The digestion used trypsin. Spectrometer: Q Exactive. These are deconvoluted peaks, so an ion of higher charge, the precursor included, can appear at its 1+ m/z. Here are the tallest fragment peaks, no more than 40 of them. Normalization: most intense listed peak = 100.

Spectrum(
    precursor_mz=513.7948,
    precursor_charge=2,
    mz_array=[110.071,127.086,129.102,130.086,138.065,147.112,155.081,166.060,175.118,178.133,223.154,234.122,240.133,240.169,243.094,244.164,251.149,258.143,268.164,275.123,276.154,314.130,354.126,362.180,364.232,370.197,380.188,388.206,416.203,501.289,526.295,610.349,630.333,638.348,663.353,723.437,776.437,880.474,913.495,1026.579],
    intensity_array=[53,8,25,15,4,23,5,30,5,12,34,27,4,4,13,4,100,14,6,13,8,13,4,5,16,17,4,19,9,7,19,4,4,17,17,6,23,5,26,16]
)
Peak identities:
ion	m/z
immonium H	110.071
y1-H2O	129.102
y1-NH3	130.086
y1	147.112
a2	223.154
b2	251.149
y2-H2O	258.143
int HH	275.123
y2	276.154
int HLE-H2O	362.180
b3	364.232
int HLE	380.188
int HLH	388.206
b4	501.289
y4	526.295
a5	610.349
b5	638.348
y5	663.353
y6	776.437
b7	880.474
y7	913.495
parent	1026.579
ID: LHLHHLEK
Estimated probability: 99%
Mods: none | Precursor error: -1.9 ppm | Bonds covered: 7 of 7 | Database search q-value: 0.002 | Observed mass: 1025.575 Da | Order not shown by the fragments: none